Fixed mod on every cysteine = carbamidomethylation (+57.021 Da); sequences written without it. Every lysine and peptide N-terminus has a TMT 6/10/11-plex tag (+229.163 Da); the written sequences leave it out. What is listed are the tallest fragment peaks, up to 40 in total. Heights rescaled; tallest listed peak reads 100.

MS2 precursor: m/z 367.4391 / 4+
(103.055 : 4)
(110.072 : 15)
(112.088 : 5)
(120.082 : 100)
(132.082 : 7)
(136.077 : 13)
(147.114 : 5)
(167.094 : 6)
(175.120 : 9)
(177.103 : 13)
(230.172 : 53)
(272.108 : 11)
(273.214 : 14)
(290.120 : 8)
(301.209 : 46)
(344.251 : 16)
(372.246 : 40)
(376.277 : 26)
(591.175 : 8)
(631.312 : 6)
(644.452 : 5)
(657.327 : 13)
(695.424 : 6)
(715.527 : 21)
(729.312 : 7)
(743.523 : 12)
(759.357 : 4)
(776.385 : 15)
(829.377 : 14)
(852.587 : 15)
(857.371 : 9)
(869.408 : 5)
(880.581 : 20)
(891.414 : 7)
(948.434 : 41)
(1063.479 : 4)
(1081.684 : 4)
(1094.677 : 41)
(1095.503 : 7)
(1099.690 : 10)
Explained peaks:
120.082  imm. F
136.077  imm. Y
230.172  cleaved tag
273.214  a1
301.209  b1
344.251  a2
372.246  b2
376.277  y1
729.312  b5
829.377  a6
857.371  b6
891.414  y5
948.434  y6
1095.503  y7
Top hit: AAFGDQAYK plus a calcium ion in place of two protons (+37.947 Da), site not determined
Reliability: highly likely
From protein: 3-oxoacyl-[acyl-carrier-protein] synthase 2 (fabF, Q0K8M3)
Position in protein: 319-327
Neutral mass: 1465.727 Da

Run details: Sample from Cupriavidus necator H16. Sample conditions: strain: H16; material: cells. Enzyme: trypsin. Instrument used: Q Exactive. Fragment peaks have been charge-reduced to 1+ wherever their charge could be determined.